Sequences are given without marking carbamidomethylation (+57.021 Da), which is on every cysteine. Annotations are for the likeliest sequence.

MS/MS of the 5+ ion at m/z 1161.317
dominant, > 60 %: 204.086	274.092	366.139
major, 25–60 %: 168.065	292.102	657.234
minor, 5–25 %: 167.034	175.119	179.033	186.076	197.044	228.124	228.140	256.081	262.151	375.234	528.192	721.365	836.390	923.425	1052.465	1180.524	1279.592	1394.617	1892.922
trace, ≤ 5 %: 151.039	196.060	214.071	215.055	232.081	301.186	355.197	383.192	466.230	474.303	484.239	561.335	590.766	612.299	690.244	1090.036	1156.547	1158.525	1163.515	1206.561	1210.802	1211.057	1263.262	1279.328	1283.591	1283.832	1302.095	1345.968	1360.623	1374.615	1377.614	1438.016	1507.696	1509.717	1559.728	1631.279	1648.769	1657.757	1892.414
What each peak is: no assignments
First choice: unassigned

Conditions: The digesting enzyme was trypsin. Dissociation method: HCD.